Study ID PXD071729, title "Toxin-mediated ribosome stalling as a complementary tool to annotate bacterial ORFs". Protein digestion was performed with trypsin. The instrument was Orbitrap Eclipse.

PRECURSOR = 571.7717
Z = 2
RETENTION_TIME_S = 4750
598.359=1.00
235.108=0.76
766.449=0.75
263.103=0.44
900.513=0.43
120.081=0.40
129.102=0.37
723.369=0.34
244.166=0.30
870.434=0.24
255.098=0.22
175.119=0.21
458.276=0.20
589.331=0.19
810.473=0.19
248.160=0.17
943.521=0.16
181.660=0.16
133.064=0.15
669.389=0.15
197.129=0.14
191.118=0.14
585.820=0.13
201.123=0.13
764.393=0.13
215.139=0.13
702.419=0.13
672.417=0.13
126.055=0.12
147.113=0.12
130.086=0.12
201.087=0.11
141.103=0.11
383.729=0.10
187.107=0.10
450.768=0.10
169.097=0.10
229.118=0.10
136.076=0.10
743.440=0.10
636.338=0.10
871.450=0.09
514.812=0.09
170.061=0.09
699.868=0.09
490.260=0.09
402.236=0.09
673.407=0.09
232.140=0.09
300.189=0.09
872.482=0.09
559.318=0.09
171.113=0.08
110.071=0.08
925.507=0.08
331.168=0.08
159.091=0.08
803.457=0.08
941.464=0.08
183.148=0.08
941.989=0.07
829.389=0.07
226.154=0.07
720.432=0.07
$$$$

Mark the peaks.
147.113,y(1) +K
244.166,y(2) +P
402.236,y(4) +SA
636.338,y(6) +SF
723.369,y(7) +S
870.434,y(8) +F
129.102,y(1)-H2O
130.086,y(1)-NH3
226.154,y(2)-H2O
255.098,b(2)-H2O
120.081,imm(F)

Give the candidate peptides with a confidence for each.
[Acetyl]-TEFSSFSAPK
How sure: near certain, 99%